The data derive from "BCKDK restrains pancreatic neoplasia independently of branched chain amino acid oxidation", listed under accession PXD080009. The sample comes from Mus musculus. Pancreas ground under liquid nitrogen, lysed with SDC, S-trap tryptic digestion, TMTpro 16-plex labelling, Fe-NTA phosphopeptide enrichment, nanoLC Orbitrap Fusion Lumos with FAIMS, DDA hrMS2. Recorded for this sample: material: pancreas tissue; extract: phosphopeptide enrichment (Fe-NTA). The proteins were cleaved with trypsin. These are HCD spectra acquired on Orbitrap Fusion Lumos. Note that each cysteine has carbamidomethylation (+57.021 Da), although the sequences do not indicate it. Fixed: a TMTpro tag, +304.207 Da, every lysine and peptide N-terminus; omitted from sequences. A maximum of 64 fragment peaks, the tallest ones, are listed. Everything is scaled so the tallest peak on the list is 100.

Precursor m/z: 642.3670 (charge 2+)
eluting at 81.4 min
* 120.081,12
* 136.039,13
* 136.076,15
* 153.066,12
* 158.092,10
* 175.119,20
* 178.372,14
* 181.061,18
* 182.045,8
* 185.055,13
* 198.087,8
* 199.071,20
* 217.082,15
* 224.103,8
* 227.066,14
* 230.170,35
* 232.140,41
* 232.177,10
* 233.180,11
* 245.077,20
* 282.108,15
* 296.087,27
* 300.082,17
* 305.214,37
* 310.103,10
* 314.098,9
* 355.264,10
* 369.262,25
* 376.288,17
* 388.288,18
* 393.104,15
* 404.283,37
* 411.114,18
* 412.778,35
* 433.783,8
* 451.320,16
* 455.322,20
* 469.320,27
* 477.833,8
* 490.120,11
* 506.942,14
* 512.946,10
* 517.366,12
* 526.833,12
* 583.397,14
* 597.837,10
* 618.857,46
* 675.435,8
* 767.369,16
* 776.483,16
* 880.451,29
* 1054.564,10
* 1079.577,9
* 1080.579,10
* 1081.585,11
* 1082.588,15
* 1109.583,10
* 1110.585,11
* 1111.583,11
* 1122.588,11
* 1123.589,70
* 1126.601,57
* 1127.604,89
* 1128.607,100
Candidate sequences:
- VIGTTFEGR (99%)
Chemical formula: C51[13C]7H95N13[15N]2O17
Error: -0.9 ppm
Share of listed intensity explained: 20%
Cleavages seen: 6 of 8
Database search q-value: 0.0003
Source protein: Carboxypeptidase B (Cpb1, B2RS76)
Neutral mass: 1282.719 Da
Interpreted peaks:
* 120.081,12 [imm. F]
* 136.039,13 [n/a]
* 136.076,15 [n/a]
* 153.066,12 [n/a]
* 158.092,10 [y1-NH3]
* 175.119,20 [y1]
* 178.372,14 [n/a]
* 181.061,18 [n/a]
* 182.045,8 [n/a]
* 185.055,13 [n/a]
* 198.087,8 [n/a]
* 199.071,20 [n/a]
* 217.082,15 [n/a]
* 224.103,8 [n/a]
* 227.066,14 [n/a]
* 230.170,35 [n/a]
* 232.140,41 [y2]
* 232.177,10 [n/a]
* 233.180,11 [n/a]
* 245.077,20 [n/a]
* 282.108,15 [n/a]
* 296.087,27 [n/a]
* 300.082,17 [n/a]
* 305.214,37 [cleaved tag]
* 310.103,10 [n/a]
* 314.098,9 [n/a]
* 355.264,10 [n/a]
* 369.262,25 [n/a]
* 376.288,17 [a1]
* 388.288,18 [n/a]
* 393.104,15 [n/a]
* 404.283,37 [b1]
* 411.114,18 [n/a]
* 412.778,35 [n/a]
* 433.783,8 [n/a]
* 451.320,16 [n/a]
* 455.322,20 [n/a]
* 469.320,27 [n/a]
* 477.833,8 [n/a]
* 490.120,11 [n/a]
* 506.942,14 [n/a]
* 512.946,10 [n/a]
* 517.366,12 [b2]
* 526.833,12 [n/a]
* 583.397,14 [n/a]
* 597.837,10 [n/a]
* 618.857,46 [n/a]
* 675.435,8 [b4]
* 767.369,16 [y7]
* 776.483,16 [b5]
* 880.451,29 [y8]
* 1054.564,10 [n/a]
* 1079.577,9 [n/a]
* 1080.579,10 [n/a]
* 1081.585,11 [n/a]
* 1082.588,15 [n/a]
* 1109.583,10 [n/a]
* 1110.585,11 [n/a]
* 1111.583,11 [n/a]
* 1122.588,11 [n/a]
* 1123.589,70 [n/a]
* 1126.601,57 [n/a]
* 1127.604,89 [n/a]
* 1128.607,100 [n/a]